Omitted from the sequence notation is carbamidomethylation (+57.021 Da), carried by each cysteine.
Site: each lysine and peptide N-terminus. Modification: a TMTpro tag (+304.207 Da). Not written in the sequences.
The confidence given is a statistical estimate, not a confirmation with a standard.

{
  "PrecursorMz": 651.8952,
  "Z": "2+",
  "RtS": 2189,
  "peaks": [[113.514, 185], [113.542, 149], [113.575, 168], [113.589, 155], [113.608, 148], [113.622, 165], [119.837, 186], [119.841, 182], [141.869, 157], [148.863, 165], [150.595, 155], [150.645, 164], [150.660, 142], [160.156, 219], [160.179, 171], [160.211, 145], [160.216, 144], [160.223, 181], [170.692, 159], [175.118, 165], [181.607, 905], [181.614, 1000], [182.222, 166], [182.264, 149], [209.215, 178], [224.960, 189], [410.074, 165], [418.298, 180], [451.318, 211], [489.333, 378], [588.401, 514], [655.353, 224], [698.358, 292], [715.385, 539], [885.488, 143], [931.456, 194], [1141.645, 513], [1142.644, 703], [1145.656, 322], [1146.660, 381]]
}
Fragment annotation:
175.118,y1
715.385,y6
885.488,y8
418.298,b1
489.333,b2
588.401,b3
698.358,y6-NH3
Leading candidate: LAVPPFAQR
ID confidence: 0.95
Runners-up: none
PTMs: only the fixed ones
Elemental formula: C55[13C]7H100N14[15N]2O14
Error: -1.7 ppm
Protein match: Protein TMEPAI (PMEPA1, Q969W9)
Residues the ladder does not order: P4-Q8

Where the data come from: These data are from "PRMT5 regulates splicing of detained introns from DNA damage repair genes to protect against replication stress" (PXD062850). Biological source: Homo sapiens. Urea lysis, reduction and alkylation, chloroform-methanol precipitation, LysC/trypsin digestion, TMT labelling, basic pH reversed-phase fractionation (96 concatenated to 24, 12 analysed), LC-MS/MS on Orbitrap Eclipse. The sample: material: Merkel cell carcinoma cells. Protease: trypsin. These are HCD spectra acquired on Orbitrap Eclipse.